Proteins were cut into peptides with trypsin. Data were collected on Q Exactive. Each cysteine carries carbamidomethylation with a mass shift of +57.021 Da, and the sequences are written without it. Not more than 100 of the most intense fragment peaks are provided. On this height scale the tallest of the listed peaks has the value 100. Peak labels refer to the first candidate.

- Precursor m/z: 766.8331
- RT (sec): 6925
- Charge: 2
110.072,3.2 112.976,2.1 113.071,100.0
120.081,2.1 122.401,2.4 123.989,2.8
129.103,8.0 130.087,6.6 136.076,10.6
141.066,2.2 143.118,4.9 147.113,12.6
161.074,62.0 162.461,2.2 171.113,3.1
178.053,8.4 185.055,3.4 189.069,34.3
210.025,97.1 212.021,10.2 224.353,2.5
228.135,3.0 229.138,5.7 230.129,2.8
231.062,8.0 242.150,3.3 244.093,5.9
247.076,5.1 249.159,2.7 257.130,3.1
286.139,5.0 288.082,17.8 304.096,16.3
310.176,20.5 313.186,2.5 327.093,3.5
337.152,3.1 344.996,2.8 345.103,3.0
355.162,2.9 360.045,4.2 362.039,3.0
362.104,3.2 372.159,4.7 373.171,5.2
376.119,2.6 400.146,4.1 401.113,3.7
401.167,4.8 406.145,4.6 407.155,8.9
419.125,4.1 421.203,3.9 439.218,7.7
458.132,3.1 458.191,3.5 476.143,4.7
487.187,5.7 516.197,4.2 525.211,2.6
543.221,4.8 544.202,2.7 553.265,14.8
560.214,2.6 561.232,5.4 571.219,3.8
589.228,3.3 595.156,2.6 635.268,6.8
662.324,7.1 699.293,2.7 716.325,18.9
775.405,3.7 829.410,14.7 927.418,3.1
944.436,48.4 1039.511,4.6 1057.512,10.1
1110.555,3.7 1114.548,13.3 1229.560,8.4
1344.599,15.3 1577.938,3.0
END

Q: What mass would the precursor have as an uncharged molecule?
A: 1531.652 Da, where the mass equals 2 times (m/z − 1.00728).

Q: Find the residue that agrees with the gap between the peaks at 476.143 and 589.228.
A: A residue mass of 113.084, that of leucine or isoleucine (L/I), matches the observed gap of 113.085.

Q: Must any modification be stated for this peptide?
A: Yep: deamidation on N4.

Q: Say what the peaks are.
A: a2 = 161.074, y7 = 944.436, b2 = 189.069, y2 = 310.176, y5 = 716.325, int DN(deam)G = 288.082, b3 = 304.096, y11 = 1344.599, y4 = 553.265, y6 = 829.410, y9 = 1114.548, y1 = 147.113, Imm-Y = 136.076, y8 = 1057.512, int YNE = 407.155, y10 = 1229.560, y1-H2O = 129.103, int DN(deam) = 231.062, y3 = 439.218, y1-NH3 = 130.087, int NE = 244.093, a6 = 561.232, int MD = 247.076, int N(deam)GI = 286.139, int GI-CO = 143.118, int DN(deam)GI = 401.167, b5 = 476.143, y8-H2O = 1039.511, b4 = 419.125, y3-H2O = 421.203, b6-H2O = 571.219, b4-H2O = 401.113, b6 = 589.228, int MDN(deam) = 362.104, y7-NH3 = 927.418, int GI = 171.113, b5-H2O = 458.132, y5-NH3 = 699.293

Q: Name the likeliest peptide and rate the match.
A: GMDN(deam)GIDLYNEYK
Confidence in the match: 0.99

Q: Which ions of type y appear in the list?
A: y1, y2, y3, y4, y5, y6, y7, y8, y9, y10 and y11.

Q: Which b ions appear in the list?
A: b2, b3, b4, b5 and b6.